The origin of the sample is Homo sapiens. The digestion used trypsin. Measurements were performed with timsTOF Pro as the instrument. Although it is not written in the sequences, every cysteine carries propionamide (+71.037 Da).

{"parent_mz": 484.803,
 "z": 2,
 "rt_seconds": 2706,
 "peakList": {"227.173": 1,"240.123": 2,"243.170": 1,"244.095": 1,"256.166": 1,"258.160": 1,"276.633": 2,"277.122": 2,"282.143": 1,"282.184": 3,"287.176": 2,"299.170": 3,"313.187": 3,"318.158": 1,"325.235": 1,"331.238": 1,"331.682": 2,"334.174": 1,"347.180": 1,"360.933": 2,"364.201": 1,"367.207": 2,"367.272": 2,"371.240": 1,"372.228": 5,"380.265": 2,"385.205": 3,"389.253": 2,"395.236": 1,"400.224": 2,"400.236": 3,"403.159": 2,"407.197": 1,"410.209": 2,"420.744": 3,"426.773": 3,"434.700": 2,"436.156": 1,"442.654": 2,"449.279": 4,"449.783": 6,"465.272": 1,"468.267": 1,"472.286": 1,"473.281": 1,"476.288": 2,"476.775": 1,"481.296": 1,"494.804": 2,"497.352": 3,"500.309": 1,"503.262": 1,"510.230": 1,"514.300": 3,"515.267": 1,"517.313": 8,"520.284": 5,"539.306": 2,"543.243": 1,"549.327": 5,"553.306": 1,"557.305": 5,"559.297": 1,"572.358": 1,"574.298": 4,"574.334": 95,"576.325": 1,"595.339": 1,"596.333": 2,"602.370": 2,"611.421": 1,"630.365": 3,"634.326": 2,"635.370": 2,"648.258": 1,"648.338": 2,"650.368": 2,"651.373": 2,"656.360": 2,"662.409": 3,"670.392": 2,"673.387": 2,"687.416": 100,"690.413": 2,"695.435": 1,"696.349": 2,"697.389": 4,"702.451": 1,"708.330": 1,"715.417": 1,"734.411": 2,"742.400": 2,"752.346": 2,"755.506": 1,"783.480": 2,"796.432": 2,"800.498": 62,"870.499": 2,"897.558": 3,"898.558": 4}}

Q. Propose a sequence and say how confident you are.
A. APLIGQLTR
Probability: 0.99
Not ruled out: n/a

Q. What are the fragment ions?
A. 687.42 [y6]; 574.33 [y5]; 800.50 [y7]; 517.31 [y4]; 557.31 [y5-NH3]; 372.23 [y3-NH3]; 449.28 [y8^2+]; 282.18 [b3]; 299.17 [internal IGQ]; 897.56 [y8]; 783.48 [y7-NH3]; 670.39 [y6-NH3]; 389.25 [y3]; 400.22 [internal GQLT]; 476.29 [precursor-NH3^2+]; 258.16 [y2-H2O]; 371.24 [y3-H2O]

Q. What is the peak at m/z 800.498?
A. The m/z 800.498 peak is y7, meaning the last 7 residues (LIGQLTR), charge 1+.

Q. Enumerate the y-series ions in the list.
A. y3, y4, y5, y6, y7 and y8.